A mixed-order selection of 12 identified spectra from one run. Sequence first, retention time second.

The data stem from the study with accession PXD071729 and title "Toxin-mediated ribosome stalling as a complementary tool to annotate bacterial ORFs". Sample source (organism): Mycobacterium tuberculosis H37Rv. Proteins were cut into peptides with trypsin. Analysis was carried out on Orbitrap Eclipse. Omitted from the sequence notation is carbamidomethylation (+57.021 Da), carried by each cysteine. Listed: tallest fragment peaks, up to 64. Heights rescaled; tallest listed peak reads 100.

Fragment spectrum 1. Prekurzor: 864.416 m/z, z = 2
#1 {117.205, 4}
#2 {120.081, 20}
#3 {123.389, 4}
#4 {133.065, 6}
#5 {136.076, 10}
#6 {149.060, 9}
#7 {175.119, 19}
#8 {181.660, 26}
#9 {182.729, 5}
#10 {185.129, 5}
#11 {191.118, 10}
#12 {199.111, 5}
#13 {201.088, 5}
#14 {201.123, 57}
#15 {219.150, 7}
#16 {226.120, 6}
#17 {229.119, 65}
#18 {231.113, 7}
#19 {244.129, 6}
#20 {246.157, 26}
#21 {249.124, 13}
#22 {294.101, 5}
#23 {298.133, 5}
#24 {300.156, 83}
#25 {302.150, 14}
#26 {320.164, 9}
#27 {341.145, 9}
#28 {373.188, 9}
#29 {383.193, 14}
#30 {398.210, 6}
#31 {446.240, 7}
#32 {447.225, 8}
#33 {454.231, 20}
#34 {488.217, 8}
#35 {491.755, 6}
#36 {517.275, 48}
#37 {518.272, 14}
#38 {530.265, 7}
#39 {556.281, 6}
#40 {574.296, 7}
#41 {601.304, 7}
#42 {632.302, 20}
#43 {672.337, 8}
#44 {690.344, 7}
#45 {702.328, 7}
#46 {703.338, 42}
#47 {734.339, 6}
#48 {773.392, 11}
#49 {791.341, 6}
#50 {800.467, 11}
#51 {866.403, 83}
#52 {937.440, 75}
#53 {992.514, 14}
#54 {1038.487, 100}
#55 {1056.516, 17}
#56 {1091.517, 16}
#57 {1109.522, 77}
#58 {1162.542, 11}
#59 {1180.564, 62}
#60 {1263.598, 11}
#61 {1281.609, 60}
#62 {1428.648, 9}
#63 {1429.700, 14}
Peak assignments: y1 at 175.119, y2 at 246.157, y4 at 446.240, y5 at 517.275, y6 at 632.302, y7 at 703.338, y8 at 866.403, y9 at 937.440, y10 at 1038.487, y11 at 1109.522, y12 at 1180.564, y13 at 1281.609, b2 at 229.119, b3 at 300.156, b4 at 447.225, b7 at 690.344, y11-H2O at 1091.517, y12-H2O at 1162.542, y13-H2O at 1263.598, b5-H2O at 530.265, b6-H2O at 601.304, b7-H2O at 672.337, b8-H2O at 773.392, a2 at 201.123, LA internal at 185.129, AE internal at 201.088, TAA-H2O internal at 226.120, FT-H2O internal at 231.113, TAA internal at 244.129, FT internal at 249.124, Imm-F at 120.081, Imm-Y at 136.076
Best candidate: DLAFTAATAYADAAEAR [almost certain, 99%]
Recorded at 93.0 min

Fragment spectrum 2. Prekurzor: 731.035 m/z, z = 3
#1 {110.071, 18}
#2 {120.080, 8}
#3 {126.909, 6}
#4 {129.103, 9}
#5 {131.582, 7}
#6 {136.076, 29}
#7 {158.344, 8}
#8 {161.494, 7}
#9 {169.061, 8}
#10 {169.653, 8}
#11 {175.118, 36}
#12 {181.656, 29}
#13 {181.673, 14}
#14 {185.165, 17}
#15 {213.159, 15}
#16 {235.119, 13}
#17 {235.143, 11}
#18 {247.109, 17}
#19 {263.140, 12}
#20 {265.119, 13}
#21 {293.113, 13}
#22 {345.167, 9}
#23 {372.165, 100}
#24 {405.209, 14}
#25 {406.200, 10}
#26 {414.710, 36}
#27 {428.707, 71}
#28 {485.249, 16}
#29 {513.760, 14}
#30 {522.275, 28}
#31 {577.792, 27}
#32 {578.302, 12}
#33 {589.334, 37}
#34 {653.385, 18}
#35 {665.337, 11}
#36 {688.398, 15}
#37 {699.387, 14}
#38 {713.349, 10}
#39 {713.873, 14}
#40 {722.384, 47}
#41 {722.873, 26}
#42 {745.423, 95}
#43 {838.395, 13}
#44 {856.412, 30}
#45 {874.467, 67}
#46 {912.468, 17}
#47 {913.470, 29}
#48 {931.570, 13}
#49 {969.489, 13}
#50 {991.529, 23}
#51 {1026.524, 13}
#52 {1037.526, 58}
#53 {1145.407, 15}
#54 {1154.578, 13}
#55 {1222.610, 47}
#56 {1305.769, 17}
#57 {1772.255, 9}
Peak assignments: y1 at 175.118, y3 at 405.209, y5 at 589.334, y6 at 688.398, y7 at 745.423, y8 at 874.467, y9 at 1037.526, y11 at 1222.610, b2 at 235.119, b6^2 at 372.165, b7 at 856.412, b7^2 at 428.707, b8 at 969.489, b8^2 at 485.249, b9 at 1026.524, b9^2 at 513.760, b10 at 1154.578, b10^2 at 577.792, b3-H2O at 345.167, b7-H2O at 838.395, YE-CO internal at 265.119, YE internal at 293.113, Imm-H at 110.071, Imm-Y at 136.076
Best candidate: HPQHENLLGQYEGVALTER [almost certain, 99%]
Recorded at 77.9 min

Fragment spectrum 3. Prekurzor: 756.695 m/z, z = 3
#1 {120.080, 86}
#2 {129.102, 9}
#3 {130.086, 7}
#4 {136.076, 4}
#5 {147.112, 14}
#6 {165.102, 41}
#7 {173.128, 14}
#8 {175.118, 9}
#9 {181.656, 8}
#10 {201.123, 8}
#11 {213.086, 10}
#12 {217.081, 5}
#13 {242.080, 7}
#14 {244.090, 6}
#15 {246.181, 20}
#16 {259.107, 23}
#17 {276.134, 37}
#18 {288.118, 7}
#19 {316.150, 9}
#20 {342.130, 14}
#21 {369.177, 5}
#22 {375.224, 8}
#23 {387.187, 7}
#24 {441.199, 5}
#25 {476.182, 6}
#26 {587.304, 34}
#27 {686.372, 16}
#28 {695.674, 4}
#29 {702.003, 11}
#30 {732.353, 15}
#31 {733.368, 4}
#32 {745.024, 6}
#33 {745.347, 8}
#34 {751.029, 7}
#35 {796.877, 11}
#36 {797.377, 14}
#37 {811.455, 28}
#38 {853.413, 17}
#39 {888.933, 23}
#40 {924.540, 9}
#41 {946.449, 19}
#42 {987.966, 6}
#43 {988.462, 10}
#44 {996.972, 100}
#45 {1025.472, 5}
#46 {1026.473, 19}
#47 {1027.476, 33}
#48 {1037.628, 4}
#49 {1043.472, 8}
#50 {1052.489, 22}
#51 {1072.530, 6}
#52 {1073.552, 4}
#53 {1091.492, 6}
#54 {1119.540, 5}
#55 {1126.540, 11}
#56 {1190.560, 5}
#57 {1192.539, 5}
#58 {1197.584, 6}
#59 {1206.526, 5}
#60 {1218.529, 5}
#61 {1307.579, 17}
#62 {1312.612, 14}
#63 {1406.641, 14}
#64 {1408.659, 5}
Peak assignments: y1 at 147.112, y2 at 246.181, y3 at 375.224, y5 at 587.304, y6 at 686.372, y9 at 1072.530, y12^2 at 732.353, y13^2 at 796.877, y14^2 at 853.413, y15^2 at 888.933, y16^2 at 946.449, y17^2 at 996.972, b2 at 276.134, y1-H2O at 129.102, y1-NH3 at 130.086, y17-H2O^2 at 987.966, y17-NH3^2 at 988.462, b2-NH3 at 259.107, b18-H2O^2 at 1052.489, PD internal at 213.086, TD internal at 217.081, TDA internal at 288.118, PDE internal at 342.130, VPDE internal at 441.199, Imm-F at 120.080, Imm-Y at 136.076, y13^2 13C at 797.377
Best candidate: FQTDALEYLDRDDVPDEVK [almost certain, 99%]
Recorded at 91.7 min

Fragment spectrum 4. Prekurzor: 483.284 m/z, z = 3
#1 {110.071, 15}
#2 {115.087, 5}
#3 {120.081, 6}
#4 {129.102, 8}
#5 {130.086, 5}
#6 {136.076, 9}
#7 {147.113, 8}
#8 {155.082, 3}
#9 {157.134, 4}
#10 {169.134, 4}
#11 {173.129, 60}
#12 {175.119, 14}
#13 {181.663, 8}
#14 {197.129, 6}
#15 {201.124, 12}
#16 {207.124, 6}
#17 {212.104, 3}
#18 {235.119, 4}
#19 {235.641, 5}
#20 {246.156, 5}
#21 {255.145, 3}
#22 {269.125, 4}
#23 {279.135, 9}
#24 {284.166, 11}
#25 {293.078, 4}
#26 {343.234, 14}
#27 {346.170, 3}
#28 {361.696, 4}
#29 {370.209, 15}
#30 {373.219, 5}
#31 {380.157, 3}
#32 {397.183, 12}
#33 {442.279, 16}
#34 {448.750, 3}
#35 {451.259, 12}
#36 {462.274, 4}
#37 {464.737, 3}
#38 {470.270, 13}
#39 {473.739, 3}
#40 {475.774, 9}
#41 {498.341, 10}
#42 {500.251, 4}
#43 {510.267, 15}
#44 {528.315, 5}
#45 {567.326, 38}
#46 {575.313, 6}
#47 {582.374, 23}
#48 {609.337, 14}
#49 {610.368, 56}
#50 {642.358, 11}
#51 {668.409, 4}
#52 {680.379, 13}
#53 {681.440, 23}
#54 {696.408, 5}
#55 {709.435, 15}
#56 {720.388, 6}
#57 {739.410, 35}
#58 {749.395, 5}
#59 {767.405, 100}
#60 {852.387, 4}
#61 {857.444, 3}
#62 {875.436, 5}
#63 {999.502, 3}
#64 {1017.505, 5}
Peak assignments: y1 at 147.113, y3 at 343.234, y5 at 528.315, y6 at 642.358, y7 at 739.410, y7^2 at 370.209, b4 at 442.279, b6 at 610.368, b7 at 709.435, y1-H2O at 129.102, y1-NH3 at 130.086, y7-NH3^2 at 361.696, a6 at 582.374, a7 at 681.440, PNG internal at 269.125, PNGQ internal at 397.183
Best candidate: RLTAPAVPNGQPVK [almost certain, 99%]
Recorded at 53.0 min

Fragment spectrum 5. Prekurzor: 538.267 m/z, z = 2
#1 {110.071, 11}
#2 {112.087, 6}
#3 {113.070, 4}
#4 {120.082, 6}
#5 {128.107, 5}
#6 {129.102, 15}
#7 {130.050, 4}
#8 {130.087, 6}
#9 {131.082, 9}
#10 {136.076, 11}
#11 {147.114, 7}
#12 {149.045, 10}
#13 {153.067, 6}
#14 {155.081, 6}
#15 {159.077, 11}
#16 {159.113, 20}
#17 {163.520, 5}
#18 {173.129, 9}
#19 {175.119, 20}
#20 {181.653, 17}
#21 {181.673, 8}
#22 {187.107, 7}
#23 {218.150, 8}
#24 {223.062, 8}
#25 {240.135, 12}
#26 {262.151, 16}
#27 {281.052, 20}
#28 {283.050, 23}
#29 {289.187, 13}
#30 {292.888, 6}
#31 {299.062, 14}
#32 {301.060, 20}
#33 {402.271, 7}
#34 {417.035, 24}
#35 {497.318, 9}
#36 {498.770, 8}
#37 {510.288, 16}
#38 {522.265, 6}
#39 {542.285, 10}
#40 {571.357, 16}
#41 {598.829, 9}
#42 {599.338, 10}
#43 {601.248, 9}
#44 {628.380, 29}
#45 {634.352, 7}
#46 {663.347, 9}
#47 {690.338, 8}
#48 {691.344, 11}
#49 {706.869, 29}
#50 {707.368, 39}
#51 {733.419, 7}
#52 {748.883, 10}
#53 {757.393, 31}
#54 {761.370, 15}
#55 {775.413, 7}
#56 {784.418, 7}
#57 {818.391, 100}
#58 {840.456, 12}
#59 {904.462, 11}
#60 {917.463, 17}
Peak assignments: y1 at 147.114, y2 at 218.150, y3 at 289.187, y4 at 402.271, y7 at 761.370, y8 at 818.391, y9 at 917.463, b2 at 159.077, y1-H2O at 129.102, y1-NH3 at 130.087, b3-H2O at 240.135, a2 at 131.082
Best candidate: ASVGDDELAAK [almost certain, 99%]
Probably mixed in: ATEM(+15.99)GPLVSR [z=2] - y1 at 175.119, y2 at 262.151, y5 at 571.357, y6 at 628.380, y7 at 775.413, y8 at 904.462
Recorded at 38.7 min

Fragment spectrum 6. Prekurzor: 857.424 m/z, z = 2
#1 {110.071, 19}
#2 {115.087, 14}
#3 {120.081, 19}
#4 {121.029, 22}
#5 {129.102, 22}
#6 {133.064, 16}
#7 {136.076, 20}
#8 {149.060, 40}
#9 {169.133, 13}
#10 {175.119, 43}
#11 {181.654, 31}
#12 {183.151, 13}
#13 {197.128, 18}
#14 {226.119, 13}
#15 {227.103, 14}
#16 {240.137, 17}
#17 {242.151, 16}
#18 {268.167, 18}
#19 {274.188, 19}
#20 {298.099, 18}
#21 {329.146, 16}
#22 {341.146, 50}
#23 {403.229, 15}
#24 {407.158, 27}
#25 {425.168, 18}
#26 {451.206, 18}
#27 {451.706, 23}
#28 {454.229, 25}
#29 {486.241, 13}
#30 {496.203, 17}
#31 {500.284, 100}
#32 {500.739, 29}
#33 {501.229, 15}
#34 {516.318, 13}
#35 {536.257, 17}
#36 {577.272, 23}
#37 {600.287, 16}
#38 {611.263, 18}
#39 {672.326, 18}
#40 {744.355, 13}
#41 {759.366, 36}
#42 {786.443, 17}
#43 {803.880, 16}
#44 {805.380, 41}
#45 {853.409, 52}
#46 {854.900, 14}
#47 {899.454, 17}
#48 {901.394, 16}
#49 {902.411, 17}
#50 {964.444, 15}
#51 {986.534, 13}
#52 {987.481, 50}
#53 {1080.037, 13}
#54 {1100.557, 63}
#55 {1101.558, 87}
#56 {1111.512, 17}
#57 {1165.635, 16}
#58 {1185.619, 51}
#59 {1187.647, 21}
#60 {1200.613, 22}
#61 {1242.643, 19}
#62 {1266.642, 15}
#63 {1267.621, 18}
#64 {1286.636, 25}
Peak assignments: y1 at 175.119, y2 at 274.188, y3 at 403.229, y4 at 500.284, y6 at 672.326, y7 at 759.366, y9 at 987.481, y10 at 1100.557, y11 at 1286.636, b3 at 242.151, a2 at 115.087
Best candidate: AAVDAWLEVSGDPEVR [almost certain, 99%]
Recorded at 93.0 min

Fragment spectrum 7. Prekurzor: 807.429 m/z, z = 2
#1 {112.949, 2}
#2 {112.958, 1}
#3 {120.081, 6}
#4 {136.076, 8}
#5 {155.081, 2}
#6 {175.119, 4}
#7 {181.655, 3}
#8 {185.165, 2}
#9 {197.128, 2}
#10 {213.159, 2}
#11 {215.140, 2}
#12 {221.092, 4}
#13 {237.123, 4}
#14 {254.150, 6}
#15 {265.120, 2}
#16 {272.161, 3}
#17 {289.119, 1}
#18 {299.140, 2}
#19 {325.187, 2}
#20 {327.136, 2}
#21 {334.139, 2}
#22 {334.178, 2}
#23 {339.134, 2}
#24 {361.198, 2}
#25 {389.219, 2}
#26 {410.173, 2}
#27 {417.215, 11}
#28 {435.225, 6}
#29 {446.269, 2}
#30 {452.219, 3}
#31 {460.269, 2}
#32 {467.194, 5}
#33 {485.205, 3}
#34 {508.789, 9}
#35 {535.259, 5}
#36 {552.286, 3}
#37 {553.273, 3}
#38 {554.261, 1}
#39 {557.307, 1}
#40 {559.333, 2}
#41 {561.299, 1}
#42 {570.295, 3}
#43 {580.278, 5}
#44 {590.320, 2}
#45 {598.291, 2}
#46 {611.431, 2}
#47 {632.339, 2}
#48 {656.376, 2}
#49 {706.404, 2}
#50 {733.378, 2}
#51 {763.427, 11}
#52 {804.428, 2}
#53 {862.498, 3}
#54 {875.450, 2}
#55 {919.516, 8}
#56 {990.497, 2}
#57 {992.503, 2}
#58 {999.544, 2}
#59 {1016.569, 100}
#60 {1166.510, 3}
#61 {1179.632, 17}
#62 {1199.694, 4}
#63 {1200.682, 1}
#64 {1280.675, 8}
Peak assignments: y1 at 175.119, y2 at 361.198, y3 at 460.269, y4 at 559.333, y5 at 706.404, y6 at 763.427, y7 at 862.498, y8 at 919.516, y9 at 1016.569, y9^2 at 508.789, y10 at 1179.632, y10^2 at 590.320, y11 at 1280.675, b2 at 221.092, b3 at 334.178, b4 at 435.225, b5 at 598.291, y9-NH3 at 999.544, b4-H2O at 417.215, b5-H2O at 580.278, a5 at 570.295, PG internal at 155.081, LT-H2O internal at 197.128, LT internal at 215.140, TY-CO internal at 237.123, PGV internal at 254.150, TY internal at 265.120, GLT internal at 272.161, PGVGFV internal at 557.307, Imm-F at 120.081, Imm-Y at 136.076
Best candidate: YGLTYPGVGFVVWR [almost certain, 99%]
Probably mixed in: VLEVDTANQVAVVQPGVALTDLDAATADTGLR [z=4] - b2 at 213.159, y4 at 446.269, y5 at 561.299, y6 at 632.339, y8 at 804.428
Recorded at 108.2 min

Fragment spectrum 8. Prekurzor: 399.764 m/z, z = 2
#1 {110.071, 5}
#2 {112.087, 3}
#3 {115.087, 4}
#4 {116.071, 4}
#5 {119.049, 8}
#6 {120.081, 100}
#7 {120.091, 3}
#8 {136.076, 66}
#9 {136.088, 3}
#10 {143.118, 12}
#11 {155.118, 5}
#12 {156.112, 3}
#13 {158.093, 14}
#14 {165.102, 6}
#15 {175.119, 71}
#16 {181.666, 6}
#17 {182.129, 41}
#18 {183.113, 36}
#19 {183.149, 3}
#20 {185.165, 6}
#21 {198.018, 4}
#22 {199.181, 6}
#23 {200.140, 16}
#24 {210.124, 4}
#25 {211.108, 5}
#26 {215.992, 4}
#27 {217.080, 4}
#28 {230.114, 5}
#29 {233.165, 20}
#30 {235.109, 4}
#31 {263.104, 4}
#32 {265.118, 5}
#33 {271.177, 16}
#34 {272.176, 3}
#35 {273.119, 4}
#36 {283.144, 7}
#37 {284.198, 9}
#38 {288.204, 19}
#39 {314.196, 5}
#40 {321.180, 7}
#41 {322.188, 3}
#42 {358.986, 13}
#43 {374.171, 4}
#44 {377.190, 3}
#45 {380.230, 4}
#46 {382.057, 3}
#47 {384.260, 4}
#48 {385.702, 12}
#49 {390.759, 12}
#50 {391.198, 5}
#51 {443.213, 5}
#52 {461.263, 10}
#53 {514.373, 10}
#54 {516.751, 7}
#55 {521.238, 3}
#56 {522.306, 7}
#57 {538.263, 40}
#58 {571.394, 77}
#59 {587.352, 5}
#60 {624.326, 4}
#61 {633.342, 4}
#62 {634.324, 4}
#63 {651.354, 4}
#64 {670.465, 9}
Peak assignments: y1 at 175.119, y2 at 288.204, y4 at 514.373, y5 at 571.394, y6 at 670.465, y1-NH3 at 158.093, y2-NH3 at 271.177, y3-NH3 at 384.260, b2-H2O at 210.124, b2-NH3 at 211.108, b4-H2O at 380.230, a2 at 200.140, p-H2O^2 at 390.759, GLI internal at 284.198, Imm-R-NH3 at 112.087
Best candidate: QVGLILR [almost certain, 99%]
Recorded at 67.0 min

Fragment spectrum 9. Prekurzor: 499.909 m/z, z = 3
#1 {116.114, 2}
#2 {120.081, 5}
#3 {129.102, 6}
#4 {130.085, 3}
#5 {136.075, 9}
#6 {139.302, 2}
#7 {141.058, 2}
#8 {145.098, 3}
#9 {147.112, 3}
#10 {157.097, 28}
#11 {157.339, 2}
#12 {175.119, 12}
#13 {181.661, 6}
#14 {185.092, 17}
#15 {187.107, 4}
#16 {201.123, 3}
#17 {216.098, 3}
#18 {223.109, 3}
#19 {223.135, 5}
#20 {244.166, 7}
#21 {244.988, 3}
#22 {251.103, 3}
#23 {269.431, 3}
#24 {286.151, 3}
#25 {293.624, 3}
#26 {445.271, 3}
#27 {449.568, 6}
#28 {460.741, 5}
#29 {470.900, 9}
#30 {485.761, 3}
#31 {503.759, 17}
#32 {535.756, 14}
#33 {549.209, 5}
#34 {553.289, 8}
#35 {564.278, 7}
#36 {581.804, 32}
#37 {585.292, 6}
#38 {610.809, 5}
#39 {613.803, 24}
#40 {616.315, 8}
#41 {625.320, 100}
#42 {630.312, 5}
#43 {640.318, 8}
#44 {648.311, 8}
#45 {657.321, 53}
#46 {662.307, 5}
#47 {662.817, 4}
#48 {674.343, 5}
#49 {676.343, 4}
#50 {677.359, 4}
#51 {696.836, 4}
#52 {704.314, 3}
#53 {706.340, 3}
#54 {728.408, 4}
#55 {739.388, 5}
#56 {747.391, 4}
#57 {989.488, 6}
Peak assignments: y1 at 175.119, y3 at 445.271, y3^2 at 223.135, y8^2 at 535.756, y9^2 at 585.292, y10^2 at 613.803, y11^2 at 657.321, y12^3 at 470.900, b2 at 185.092, b12^2 at 662.307, y5-NH3 at 704.314, y8-CH4SO^2 at 503.759, y9-CH4SO^2 at 553.289, y10-CH4SO^2 at 581.804, y11-CH4SO^2 at 625.320, y11-H2O^2 at 648.311, y12-H2O^2 at 696.836, a2 at 157.097, Imm-Y at 136.075
Best candidate: SPSGVSYVM(+15.99)ENRR [almost certain, 99%]
Recorded at 38.0 min

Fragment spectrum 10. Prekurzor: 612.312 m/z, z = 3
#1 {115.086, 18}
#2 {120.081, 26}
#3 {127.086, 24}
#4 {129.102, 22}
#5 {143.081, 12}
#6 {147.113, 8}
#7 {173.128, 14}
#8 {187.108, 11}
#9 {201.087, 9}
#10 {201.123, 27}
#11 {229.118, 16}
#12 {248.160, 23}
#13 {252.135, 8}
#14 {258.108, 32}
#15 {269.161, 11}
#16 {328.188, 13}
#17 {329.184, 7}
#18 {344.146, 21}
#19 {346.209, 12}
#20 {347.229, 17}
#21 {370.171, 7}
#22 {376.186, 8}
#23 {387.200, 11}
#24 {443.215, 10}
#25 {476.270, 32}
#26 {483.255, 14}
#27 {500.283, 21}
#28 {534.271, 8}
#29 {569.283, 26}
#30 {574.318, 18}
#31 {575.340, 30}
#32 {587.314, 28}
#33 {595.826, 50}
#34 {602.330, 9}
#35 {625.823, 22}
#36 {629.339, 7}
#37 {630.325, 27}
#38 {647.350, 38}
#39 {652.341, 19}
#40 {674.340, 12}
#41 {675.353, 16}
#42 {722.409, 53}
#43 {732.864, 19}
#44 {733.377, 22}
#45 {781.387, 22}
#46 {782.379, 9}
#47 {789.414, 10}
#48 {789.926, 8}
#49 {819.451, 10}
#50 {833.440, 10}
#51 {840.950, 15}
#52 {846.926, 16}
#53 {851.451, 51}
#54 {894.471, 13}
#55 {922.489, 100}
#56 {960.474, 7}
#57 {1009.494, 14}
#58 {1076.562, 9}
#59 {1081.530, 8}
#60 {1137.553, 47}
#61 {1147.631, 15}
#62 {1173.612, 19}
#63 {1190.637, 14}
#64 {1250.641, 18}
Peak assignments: y1 at 147.113, y5 at 652.341, y6 at 781.387, y7 at 894.471, y8 at 1009.494, y10 at 1137.553, y10^2 at 569.283, y11 at 1250.641, y11^2 at 625.823, y12^2 at 675.353, y13^2 at 732.864, y14^2 at 789.414, y15^2 at 846.926, b2 at 143.081, b3 at 258.108, y1-H2O at 129.102, a2 at 115.086, LDV internal at 328.188, DLD internal at 344.146, DLDV internal at 443.215
Best candidate: AADLDVLGADIEAYRDK [almost certain, 99%]
Recorded at 92.1 min

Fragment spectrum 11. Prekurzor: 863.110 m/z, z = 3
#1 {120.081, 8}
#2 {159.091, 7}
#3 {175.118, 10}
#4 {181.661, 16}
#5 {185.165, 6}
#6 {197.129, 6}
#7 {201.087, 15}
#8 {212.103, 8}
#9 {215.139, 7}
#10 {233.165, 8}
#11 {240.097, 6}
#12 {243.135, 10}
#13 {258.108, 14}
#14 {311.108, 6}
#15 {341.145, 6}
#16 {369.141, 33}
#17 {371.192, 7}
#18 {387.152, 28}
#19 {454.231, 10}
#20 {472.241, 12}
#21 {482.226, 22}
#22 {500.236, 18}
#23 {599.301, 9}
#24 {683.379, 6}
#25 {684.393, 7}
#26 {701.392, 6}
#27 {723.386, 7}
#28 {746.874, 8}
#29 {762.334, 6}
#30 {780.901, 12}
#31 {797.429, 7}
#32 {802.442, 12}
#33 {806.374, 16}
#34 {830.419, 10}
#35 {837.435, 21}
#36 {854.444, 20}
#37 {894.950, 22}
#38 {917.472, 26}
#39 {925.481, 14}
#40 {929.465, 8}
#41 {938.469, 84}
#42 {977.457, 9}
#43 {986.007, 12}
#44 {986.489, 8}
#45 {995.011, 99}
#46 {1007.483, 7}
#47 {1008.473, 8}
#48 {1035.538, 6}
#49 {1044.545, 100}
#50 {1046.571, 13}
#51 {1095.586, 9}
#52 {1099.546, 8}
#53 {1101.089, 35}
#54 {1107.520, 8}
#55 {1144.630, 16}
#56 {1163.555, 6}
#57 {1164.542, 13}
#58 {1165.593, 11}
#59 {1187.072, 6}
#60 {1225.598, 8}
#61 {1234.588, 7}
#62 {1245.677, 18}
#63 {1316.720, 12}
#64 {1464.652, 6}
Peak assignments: y1 at 175.118, y7 at 701.392, y8 at 802.442, y9 at 917.472, y11 at 1144.630, y12 at 1245.677, y13 at 1316.720, y14^2 at 723.386, y15^2 at 780.901, y16^2 at 837.435, y17^2 at 894.950, y18^2 at 938.469, y19^2 at 995.011, y20^2 at 1044.545, y21^2 at 1101.089, y22^2 at 1165.593, b3 at 258.108, b4 at 387.152, b5 at 500.236, b6 at 599.301, y7-H2O at 683.379, y18-H2O^2 at 929.465, y19-H2O^2 at 986.007, y19-NH3^2 at 986.489, y20-H2O^2 at 1035.538, b3-H2O at 240.097, b4-H2O at 369.141, b5-H2O at 482.226, a5 at 472.241, AE internal at 201.087, EI-CO internal at 215.139, EI internal at 243.135, GAEI internal at 371.192
Best candidate: EGAEIVISDIDEATVKDTAAEIAAR [almost certain, 99%]
Recorded at 101.3 min

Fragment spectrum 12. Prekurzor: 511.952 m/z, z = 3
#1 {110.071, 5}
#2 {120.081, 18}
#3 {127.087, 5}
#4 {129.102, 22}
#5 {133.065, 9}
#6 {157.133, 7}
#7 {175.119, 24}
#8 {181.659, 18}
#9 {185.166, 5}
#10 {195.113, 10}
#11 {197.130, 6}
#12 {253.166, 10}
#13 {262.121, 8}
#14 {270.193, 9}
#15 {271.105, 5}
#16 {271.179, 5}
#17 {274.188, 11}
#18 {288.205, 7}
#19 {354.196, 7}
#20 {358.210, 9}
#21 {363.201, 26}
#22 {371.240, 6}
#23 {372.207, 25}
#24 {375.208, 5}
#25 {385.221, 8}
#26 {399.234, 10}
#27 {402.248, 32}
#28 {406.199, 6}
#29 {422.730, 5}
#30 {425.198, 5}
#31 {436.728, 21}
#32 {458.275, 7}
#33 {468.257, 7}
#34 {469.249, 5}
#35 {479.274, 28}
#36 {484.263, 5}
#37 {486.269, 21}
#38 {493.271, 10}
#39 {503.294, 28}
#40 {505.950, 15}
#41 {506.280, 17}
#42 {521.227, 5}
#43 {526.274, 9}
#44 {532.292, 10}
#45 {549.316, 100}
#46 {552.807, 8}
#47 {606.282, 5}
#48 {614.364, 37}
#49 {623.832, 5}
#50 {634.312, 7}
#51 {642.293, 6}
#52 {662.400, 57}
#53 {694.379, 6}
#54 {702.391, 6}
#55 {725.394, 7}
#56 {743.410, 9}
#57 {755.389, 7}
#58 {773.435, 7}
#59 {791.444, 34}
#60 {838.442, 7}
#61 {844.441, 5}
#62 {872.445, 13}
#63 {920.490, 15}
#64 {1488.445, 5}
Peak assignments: y1 at 175.119, y2 at 288.205, y3 at 402.248, y4 at 549.316, y5 at 662.400, y6 at 791.444, y7 at 920.490, b2 at 270.193, b3 at 399.234, b4 at 486.269, b5 at 614.364, b6 at 743.410, b6^2 at 372.207, b7 at 872.445, b7^2 at 436.728, b8^2 at 493.271, b10^2 at 623.832, y2-NH3 at 271.179, y3-NH3 at 385.221, y4-NH3 at 532.292, y6-H2O at 773.435, b2-NH3 at 253.166, b2-NH3^2 at 127.087, b4-H2O at 468.257, b6-H2O at 725.394, b6-H2O^2 at 363.201, b8-H2O^2 at 484.263, a3 at 371.240, a4 at 458.275, p-H2O^3 at 505.950, p-NH3^3 at 506.280, FN internal at 262.121, Imm-F at 120.081
Best candidate: LRESKEELFNLR [almost certain, 99%]
Recorded at 64.3 min